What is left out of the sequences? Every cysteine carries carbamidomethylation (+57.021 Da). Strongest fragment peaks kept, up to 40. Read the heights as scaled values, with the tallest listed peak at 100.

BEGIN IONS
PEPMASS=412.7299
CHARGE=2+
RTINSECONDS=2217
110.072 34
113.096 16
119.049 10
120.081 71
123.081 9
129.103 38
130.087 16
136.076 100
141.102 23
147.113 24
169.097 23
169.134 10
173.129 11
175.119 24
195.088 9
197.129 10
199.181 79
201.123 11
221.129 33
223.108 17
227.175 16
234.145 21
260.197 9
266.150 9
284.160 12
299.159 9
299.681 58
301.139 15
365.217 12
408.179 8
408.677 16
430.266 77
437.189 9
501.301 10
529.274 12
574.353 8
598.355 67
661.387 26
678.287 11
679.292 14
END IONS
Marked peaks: 147.113: y1 +K; 260.197: y2 +L; 574.353: y5 +NLS; 661.387: y6 +S; 129.103: y1-H2O; 130.087: y1-NH3; 223.108: a2; 136.076: immonium Y
Top candidate: YSNLSLK [0.98]
Calculated monoisotopic mass: 823.4440 Da
Mass error: +1.5 ppm
Bond coverage: 4 of 6
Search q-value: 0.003
Protein match: Embigin (Emb, P21995)
Taxon: Mus musculus
Precursor neutral mass: 823.445 Da
Residues the ladder does not order: N3-S5

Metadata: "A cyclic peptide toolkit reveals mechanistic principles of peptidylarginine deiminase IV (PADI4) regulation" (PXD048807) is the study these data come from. Source species: Mus musculus. Sample details: strain: E14 mouse embryonic stem cells; material: cell lysate; genotype: stable expression of human PADI4; extract: cyclic peptide pull-down. The peptides come from proteins digested with trypsin. Precursors were fragmented using HCD; instrument: Q Exactive.